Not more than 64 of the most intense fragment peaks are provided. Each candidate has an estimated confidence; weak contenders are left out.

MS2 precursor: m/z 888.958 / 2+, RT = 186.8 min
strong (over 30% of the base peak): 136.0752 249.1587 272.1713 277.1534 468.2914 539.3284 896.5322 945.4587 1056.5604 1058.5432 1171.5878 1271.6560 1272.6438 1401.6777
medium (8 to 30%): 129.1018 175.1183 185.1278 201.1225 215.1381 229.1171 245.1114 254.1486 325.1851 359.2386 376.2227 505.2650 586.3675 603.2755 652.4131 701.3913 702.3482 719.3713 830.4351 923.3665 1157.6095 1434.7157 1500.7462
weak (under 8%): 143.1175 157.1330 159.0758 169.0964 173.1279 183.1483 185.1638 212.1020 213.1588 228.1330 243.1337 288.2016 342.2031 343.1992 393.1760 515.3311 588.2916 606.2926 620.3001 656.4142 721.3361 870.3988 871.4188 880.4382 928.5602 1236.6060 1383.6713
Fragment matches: 175.1183 -> y1 +R; 272.1713 -> y2 +P; 468.2914 -> y4 +PV; 539.3284 -> y5 +A; 652.4131 -> y6 +L; 896.5322 -> y8 +PF; 1056.5604 -> y9 +C[Carbamidomethyl]; 1171.5878 -> y10 +D; 1272.6438 -> y11 +T; 1401.6777 -> y12 +E; 1500.7462 -> y13 +V; 277.1534 -> b2 +YL; 376.2227 -> b3 +V; 505.2650 -> b4 +E; 721.3361 -> b6 +TD; 1383.6713 -> y12-H2O; 249.1587 -> a2; 880.4382 -> precursor-NH3²⁺; 157.1330 -> int. LA-CO; 169.0964 -> int. AP; 185.1278 -> int. LA; 185.1638 -> int. LV-CO; 201.1225 -> int. VE-CO; 213.1588 -> int. LV; 229.1171 -> int. VE; 342.2031 -> int. LVE; 136.0752 -> immonium Y
What it could be:
1) YLVETDC[Carbamidomethyl]PFLAPVPR, 90%
Modified residues: carbamidomethylation on C7
Formula: C82H125N19O23S
Monoisotopic mass: 1775.8916 Da
Intensity explained: 65%
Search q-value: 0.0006
Precursor neutral mass: 1775.901 Da

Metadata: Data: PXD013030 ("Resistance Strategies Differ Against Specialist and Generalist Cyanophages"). Sample details: organism: Synechococcus; treatment: cyanophage infection. Protease for the digest: trypsin. Instrument = Q Exactive; fragmentation = HCD.